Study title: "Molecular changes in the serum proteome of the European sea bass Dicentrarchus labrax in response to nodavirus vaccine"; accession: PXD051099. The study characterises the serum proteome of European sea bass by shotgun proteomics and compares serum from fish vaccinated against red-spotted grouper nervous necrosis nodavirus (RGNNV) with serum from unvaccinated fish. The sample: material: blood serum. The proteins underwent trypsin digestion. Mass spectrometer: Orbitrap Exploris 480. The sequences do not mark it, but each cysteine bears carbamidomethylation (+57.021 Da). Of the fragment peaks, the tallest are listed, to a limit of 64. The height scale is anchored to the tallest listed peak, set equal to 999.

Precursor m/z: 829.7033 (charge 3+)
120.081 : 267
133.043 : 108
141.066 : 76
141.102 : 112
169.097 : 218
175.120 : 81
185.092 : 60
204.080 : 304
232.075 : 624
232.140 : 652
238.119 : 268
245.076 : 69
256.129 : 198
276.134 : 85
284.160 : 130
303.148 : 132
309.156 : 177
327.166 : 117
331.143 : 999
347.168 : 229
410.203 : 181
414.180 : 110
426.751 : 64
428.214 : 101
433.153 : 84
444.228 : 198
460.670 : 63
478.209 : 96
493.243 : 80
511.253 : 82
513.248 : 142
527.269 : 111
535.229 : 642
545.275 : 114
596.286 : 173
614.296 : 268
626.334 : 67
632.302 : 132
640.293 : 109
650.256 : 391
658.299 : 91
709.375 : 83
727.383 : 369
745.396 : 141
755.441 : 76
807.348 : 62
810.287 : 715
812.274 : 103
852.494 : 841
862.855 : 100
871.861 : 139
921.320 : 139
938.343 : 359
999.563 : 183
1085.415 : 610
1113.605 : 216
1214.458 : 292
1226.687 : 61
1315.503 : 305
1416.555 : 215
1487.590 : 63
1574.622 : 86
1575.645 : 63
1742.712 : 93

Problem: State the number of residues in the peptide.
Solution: The peptide has 23 residues.

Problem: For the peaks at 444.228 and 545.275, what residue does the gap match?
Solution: A residue mass of 101.048, that of threonine (T), matches the observed gap of 101.047.

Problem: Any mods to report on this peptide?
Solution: Yep: deamidation on N18.

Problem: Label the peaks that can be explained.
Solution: y(1) at 175.120, y(2) at 232.140, y(3) at 347.168, y(4) at 478.209, y(5) at 535.229, y(6) at 650.256, y(7) at 810.287, y(8) at 938.343, y(9) at 1085.415, y(10) at 1214.458, y(11) at 1315.503, y(12) at 1416.555, y(13) at 1487.590, y(14) at 1574.622, y(16) at 1742.712, y(16)^2 at 871.861, b(2) at 232.075, b(3) at 331.143, b(4) at 444.228, b(5) at 545.275, b(6) at 632.302, b(7) at 745.396, y(8)-17 at 921.320, y(8)-18^2 at 460.670, y(16)-18^2 at 862.855, b(5)-18 at 527.269, b(6)-18 at 614.296, b(7)-18 at 727.383, a(1) at 133.043, a(2) at 204.080, a(3) at 303.148, int. PA-28 at 141.102, int. PA at 169.097, int. PAS-18 at 238.119, int. PAS at 256.129, int. FQ at 276.134, int. PASA at 327.166, int. PASAT at 428.214, Imm-F at 120.081

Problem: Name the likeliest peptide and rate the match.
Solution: CAVITSIPASATTEFQCN(+0.98)GMDGR
Confidence: 99%

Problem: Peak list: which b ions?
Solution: b2, b3, b4, b5, b6 and b7.

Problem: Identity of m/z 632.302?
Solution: The ion b(6) accounts for m/z 632.302: the first 6 residues (CAVITS), charge 1+.

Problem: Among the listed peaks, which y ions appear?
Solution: y1, y2, y3, y4, y5, y6, y7, y8, y9, y10, y11, y12, y13, y14 and y16.

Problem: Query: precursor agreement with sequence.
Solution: The m/z calculates to 829.7031, so the error is +0.2 ppm.